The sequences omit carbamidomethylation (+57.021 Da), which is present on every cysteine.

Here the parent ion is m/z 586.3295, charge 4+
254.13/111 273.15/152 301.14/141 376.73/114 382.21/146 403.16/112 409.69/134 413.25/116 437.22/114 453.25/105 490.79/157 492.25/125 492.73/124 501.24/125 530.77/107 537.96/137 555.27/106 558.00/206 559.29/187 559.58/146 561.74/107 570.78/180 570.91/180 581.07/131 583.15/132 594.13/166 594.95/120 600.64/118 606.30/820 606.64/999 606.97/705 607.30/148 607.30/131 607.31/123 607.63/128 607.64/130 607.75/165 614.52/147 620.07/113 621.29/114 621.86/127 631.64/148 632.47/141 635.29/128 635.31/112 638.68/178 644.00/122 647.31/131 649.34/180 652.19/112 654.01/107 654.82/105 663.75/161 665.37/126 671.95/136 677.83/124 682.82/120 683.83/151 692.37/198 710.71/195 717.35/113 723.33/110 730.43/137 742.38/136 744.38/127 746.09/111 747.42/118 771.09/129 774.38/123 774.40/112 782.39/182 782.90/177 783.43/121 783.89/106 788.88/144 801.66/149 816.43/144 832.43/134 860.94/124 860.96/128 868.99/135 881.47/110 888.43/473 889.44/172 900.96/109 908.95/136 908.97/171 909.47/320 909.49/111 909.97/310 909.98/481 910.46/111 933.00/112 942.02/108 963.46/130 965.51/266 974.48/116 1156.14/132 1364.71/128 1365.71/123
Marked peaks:
413.25 b_3
559.29 y_5
606.64 y_17^3+
682.82 y_12^2+
774.38 y_7
782.39 y_14^2+
888.43 y_8
889.44 y_8 13C
909.47 y_17^2+
965.51 y_18^2+
1364.71 y_12
1365.71 y_12 13C
Top candidate: LLWIPGVKAPEHLNNTLVGDR - 99%
Molecular formula: C107H172N30O29; Matched intensity: 19%; Bond coverage: 7 of 20; Protein: Chloroplast light-harvesting complex I protein (Lhca9, A8HPE0); Neutral mass: 2341.289 Da; Residues whose order the peaks leave open: L1-W3, P5-V7, K8-A9, P10-L13, N15-T16, L17-R21

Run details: The material is from Euglena gracilis. Guanidine lysis, reduction/alkylation, methanol/chloroform precipitation, Trypsin/Lys-C digestion; K-epsilon-GG peptide immunoaffinity enrichment; nanoElute 2 LC with timsTOF HT, 60 min DDA, FragPipe search. The sample: strain: NIES-48; material: cells; treatment: aerobic; medium: nitrogen-free modified Cramer-Myers medium pH 3.5; extract: K-epsilon-GG ubiquitin remnant peptide enrichment; method: timsTOF HT, 60 min gradient, DDA. Cleavage enzyme: trypsin. Fragments were measured at unit resolution, so match them within 0.5 m/z.